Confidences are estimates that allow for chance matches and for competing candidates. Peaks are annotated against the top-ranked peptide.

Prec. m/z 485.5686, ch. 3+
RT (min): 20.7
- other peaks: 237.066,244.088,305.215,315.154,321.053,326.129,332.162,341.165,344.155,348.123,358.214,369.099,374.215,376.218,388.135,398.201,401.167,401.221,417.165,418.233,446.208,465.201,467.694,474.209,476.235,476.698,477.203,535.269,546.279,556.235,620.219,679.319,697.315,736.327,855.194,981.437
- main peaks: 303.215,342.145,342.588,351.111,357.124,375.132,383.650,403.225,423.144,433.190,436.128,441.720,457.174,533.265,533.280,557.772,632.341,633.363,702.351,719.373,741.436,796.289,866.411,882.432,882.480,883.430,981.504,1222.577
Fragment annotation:
* 303.215 = y2+
* 418.233 = y3+
* 533.265 = y4+
* 632.341 = y5+
* 719.373 = y6+
* 882.432 = y7+
* 441.720 = y7++
* 981.504 = y8+
* 474.209 = b4+
* 736.327 = b6+
* 401.221 = y3-NH3+
* 702.351 = y6-NH3+
* 1222.577 = y10-H2O+
* 326.129 = b3-NH3+
* 457.174 = b4-NH3+
* 556.235 = b5-NH3+
* 446.208 = a4+
* 375.132 = int(DQM)
* 417.165 = int(SVDD)
* 465.201 = int(YSVD)
Sequence: VDQMVYSVDDKR
How sure: firm
Alternative assignments: none
Calculated monoisotopic mass: 1453.6871 Da
Error: -2.2 ppm
Explained intensity: 46%
Cleavages seen: 7 of 11
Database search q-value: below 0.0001
Source protein: Methionine--tRNA ligase (metG, B8H5U4)
Residues: 121-132

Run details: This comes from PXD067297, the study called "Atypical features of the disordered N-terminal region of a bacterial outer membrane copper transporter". The specimen is from Caulobacter vibrioides NA1000. Sample conditions: strain: NA1000; medium: PYE. Proteolysis: trypsin. Acquisition was done on timsTOF Pro.